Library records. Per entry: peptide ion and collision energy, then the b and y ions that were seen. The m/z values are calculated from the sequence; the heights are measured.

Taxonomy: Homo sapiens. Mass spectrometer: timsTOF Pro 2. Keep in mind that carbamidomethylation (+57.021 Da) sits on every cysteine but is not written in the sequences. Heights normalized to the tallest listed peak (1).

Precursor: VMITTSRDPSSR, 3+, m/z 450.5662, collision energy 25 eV
560.291 (1.000) "y10++"
503.749 (0.977) "y9++"
446.236 (0.557) "y4"
625.812 (0.519) "y11++"
561.263 (0.405) "y5"
402.702 (0.366) "y7++"
1006.491 (0.244) "y9"
453.225 (0.206) "y8++"
717.364 (0.183) "y6"
344.200 (0.076) "b3"

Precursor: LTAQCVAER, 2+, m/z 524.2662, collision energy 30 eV
634.298 (1.000) "y5"
286.176 (0.607) "b3"
474.267 (0.524) "y4"
574.265 (0.369) "b5"
762.356 (0.369) "y6"
833.393 (0.333) "y7"
934.441 (0.310) "y8"
375.199 (0.119) "y3"

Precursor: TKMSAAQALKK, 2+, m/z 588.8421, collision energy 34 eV
275.208 (1.000) "y2"
361.190 (0.808) "b3"
718.355 (0.630) "b7"
947.534 (0.575) "y9"
658.425 (0.329) "y6"
459.329 (0.301) "y4"
1075.629 (0.301) "y10"
816.494 (0.274) "y8"
729.462 (0.151) "y7"

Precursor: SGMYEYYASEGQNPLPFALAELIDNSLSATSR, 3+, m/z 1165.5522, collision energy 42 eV
902.976 (1.000) "y17++"
521.268 (0.905) "y5"
532.273 (0.838) "y10++"
1366.526 (0.811) "b12"
434.236 (0.595) "y4"
894.334 (0.581) "b7"
1305.664 (0.554) "y12"
950.454 (0.541) "y9"
1063.538 (0.500) "y10"
731.271 (0.487) "b6"
721.384 (0.419) "y7"
588.815 (0.392) "y11++"
634.352 (0.365) "y6"
835.427 (0.365) "y8"
1008.044 (0.365) "y19++"
568.207 (0.351) "b5"
1301.161 (0.338) "y25++"
363.199 (0.311) "y3"
1181.446 (0.297) "b10"
1376.702 (0.297) "y13"
1560.823 (0.270) "y15"
1065.066 (0.189) "y20++"
965.371 (0.135) "b8"
1052.403 (0.135) "b9"
1480.568 (0.135) "b13"

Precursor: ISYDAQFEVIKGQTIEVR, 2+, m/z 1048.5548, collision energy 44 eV
802.442 (1.000) "y7"
617.362 (0.870) "y5"
1546.859 (0.783) "y13"
1142.689 (0.696) "y10"
403.230 (0.630) "y3"
678.309 (0.522) "b6"
1418.800 (0.500) "y12"
1271.732 (0.457) "y11"
930.537 (0.283) "y8"
550.251 (0.239) "b5"
1043.621 (0.217) "y9"
1294.668 (0.217) "b11"
1617.896 (0.217) "y14"

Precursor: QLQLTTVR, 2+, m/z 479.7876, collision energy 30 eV
685.388 (1.000) "b6"
589.367 (0.503) "y5"
375.235 (0.490) "y3"
274.187 (0.404) "y2"
717.425 (0.271) "y6"
784.456 (0.265) "b7"

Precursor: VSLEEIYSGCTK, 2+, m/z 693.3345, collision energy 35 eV
715.308 (1.000) "y6"
248.160 (0.967) "y2"
828.392 (0.859) "y7"
957.435 (0.783) "y8"
921.456 (0.598) "b8"
558.277 (0.457) "b5"
1086.477 (0.446) "y9"
671.361 (0.337) "b6"
1199.561 (0.315) "y10"
465.213 (0.293) "y4"
408.191 (0.261) "y3"
429.234 (0.250) "b4"
552.245 (0.250) "y5"
300.192 (0.120) "b3"
1286.593 (0.109) "y11"

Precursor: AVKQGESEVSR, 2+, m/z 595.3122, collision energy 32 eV
490.262 (1.000) "y4"
891.417 (0.967) "y8"
299.208 (0.803) "b3"
763.358 (0.787) "y7"
706.337 (0.771) "y6"
427.266 (0.623) "b4"
1019.512 (0.443) "y9"
577.294 (0.377) "y5"
361.219 (0.180) "y3"

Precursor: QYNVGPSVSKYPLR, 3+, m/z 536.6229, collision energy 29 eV
676.414 (1.000) "y5"
601.848 (0.901) "y11++"
288.203 (0.729) "y2"
862.515 (0.691) "y7"
548.319 (0.605) "y4"
552.314 (0.580) "y10++"
385.256 (0.568) "y3"
505.241 (0.531) "b4"
475.277 (0.519) "y8++"
763.446 (0.444) "y6"
949.547 (0.395) "y8"
523.803 (0.358) "y9++"
562.262 (0.321) "b5"
406.172 (0.136) "b3"
1103.621 (0.136) "y10"

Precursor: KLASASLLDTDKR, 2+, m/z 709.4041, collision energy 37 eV
784.493 (1.000) "b8"
1018.553 (0.887) "y9"
1115.594 (0.823) "b11"
1289.706 (0.823) "y12"
303.214 (0.548) "y2"
519.289 (0.532) "y4"
860.484 (0.452) "y7"
1105.585 (0.419) "y10"
747.400 (0.258) "y6"
1176.622 (0.194) "y11"
400.255 (0.177) "b4"
947.516 (0.177) "y8"
899.520 (0.161) "b9"

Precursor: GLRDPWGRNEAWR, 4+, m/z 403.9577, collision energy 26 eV
442.241 (1.000) "b4"
361.198 (0.628) "y2"
444.725 (0.628) "y7++"
778.397 (0.615) "y12++"
561.278 (0.564) "y4"
526.773 (0.551) "b9++"
537.765 (0.487) "y8++"
782.394 (0.154) "b7"
432.235 (0.141) "y3"
469.751 (0.141) "b8++"
586.291 (0.128) "y9++"